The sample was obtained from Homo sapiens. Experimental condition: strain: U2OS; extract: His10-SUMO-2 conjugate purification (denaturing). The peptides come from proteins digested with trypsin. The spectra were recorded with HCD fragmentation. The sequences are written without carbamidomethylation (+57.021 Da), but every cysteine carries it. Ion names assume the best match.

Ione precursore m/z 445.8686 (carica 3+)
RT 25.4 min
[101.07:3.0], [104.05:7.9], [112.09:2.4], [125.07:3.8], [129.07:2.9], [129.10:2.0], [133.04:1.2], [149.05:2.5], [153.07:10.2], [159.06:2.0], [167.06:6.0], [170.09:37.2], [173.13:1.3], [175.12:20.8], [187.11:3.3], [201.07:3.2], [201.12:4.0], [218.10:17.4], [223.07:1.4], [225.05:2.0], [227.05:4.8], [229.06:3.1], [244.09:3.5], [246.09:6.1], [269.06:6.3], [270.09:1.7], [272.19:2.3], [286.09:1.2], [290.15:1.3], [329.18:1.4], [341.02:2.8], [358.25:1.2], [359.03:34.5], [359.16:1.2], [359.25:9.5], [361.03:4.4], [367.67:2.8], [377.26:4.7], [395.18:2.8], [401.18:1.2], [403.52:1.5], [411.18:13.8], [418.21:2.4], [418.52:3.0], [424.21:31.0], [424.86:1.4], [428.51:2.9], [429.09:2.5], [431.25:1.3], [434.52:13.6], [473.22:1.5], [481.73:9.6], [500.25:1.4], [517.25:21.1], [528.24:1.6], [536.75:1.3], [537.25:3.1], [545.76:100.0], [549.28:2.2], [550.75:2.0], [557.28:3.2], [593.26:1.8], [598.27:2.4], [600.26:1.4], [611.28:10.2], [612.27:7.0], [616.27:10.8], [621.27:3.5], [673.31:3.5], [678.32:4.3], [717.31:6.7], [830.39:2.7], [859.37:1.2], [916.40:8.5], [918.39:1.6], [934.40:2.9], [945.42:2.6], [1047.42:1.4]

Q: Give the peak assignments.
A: y1 = 175.12 | y2 = 290.15 | y3 = 418.21 | y5(2+) = 367.67 | y6(2+) = 424.21 | y7(2+) = 481.73 | y8(2+) = 517.25 | y9(2+) = 545.76 | y10(2+) = 611.28 | b2 = 246.09 | b8 = 918.39 | y3-NH3 = 401.18 | y4-NH3 = 557.28 | y5-NH3 = 717.31 | y5-NH3(2+) = 359.16 | y6-NH3 = 830.39 | y7-NH3 = 945.42 | y7-NH3(2+) = 473.22 | y9-H2O(2+) = 536.75 | y9-NH3(2+) = 537.25 | b2-NH3 = 229.06 | b3-NH3 = 286.09 | a2 = 218.10 | int. GA = 129.07 | int. QD = 244.09 | Imm-Q = 101.07 | Imm-M = 104.05 | Imm-C(cam) = 133.04

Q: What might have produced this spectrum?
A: NMGADLCRQDR
Conf.: 99%

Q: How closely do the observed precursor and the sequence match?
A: Theory gives m/z 445.8679; the error is then +1.5 ppm.

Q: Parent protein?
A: Procollagen-lysine,2-oxoglutarate 5-dioxygenase 1 (PLOD1, Q02809), residues 363 to 373.

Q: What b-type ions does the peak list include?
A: b2 and b8.

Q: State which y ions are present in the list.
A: y1, y2, y3, y5, y6, y7, y8, y9 and y10.